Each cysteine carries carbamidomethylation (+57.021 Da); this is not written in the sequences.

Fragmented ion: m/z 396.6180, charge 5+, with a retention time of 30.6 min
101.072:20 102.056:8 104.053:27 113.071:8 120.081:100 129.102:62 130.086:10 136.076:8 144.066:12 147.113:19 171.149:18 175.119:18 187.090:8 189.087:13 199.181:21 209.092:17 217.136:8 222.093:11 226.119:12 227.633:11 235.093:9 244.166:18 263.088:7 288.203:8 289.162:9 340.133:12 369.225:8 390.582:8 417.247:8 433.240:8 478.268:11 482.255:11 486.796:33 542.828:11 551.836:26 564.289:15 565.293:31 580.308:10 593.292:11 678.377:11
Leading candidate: MMQPFNKPSGTFIKKPK
Certainty: 90%
Modifications: none; Theoretical neutral mass: 1978.0532 Da; Precursor mass error: +0.2 ppm; Explained intensity: 46%; Residues whose order the peaks leave open: Q3-K7, P8-K15
Ion assignments: 147.113 [y1]; 244.166 [y2]; 551.836 [y10^2]; 263.088 [b2]; 129.102 [y1-H2O]; 130.086 [y1-NH3]; 542.828 [y10-H2O^2]; 235.093 [a2]; 101.072 [immonium Q]; 104.053 [immonium M]; 120.081 [immonium F]

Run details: Sample origin: Homo sapiens. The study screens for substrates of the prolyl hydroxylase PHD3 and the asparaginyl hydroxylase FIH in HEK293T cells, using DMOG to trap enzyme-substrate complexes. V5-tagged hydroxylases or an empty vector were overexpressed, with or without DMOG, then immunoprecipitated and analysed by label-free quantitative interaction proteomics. Sample conditions: strain: HEK293T; medium: DMEM with 10% fetal calf serum and 2 mM glutamine; method: Q Exactive, HCD, label-free. Proteolysis was carried out with trypsin. Fragmentation used: HCD.